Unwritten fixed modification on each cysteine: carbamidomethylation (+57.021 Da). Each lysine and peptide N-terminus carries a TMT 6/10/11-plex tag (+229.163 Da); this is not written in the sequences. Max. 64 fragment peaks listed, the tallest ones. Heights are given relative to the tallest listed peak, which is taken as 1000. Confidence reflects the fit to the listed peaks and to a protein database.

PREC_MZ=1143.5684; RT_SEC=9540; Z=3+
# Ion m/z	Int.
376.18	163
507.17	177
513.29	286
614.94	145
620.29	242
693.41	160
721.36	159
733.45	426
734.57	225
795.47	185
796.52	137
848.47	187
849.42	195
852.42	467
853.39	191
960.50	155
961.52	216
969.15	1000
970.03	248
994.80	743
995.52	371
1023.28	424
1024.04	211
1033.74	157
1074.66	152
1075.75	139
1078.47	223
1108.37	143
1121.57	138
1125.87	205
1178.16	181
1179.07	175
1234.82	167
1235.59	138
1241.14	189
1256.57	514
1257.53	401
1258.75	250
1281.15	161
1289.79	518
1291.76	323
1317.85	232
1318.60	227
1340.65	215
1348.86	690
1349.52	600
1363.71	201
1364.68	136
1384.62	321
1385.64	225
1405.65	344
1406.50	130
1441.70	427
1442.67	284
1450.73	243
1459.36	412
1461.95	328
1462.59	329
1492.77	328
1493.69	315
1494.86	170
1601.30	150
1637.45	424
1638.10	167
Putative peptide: GPEGPQGPP(+15.99)GHQGP(+15.99)P(+15.99)GPDECEILDIIMK (0.40); or GPEGPQGPP(+15.99)GHQGPP(+15.99)GP(+15.99)DECEILDIIMK (0.25)
Localization is not certain.
Measured neutral mass: 3427.683 Da
What each peak is, assuming the first:
376.18 → y1
507.17 → y2
513.29 → b3
620.29 → y3
721.36 → b13++
733.45 → y4
734.57 → y4 M+1
795.47 → b6
848.47 → y5
852.42 → b7
853.39 → b7 M+1
961.52 → y6
969.15 → b18++
994.80 → y15++
1023.28 → y16++
1033.74 → b19++
1074.66 → y7
1178.16 → b21++
1234.82 → b22++
1256.57 → b11
1257.53 → b11 M+1
1317.85 → y22++
1348.86 → b24++
1363.71 → y9
1364.68 → y9 M+1
1384.62 → b12
1385.64 → b12 M+1
1441.70 → b13
1442.67 → b13 M+1
1461.95 → b26++
1492.77 → y10
1493.69 → y10 M+1

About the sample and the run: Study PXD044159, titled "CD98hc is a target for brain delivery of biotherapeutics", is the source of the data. Sample species: Homo sapiens. The proteins had been digested by trypsin. The instrument in this experiment was Orbitrap Fusion; ions were fragmented by CID. MS2 resolution: low (0.5 m/z tolerance).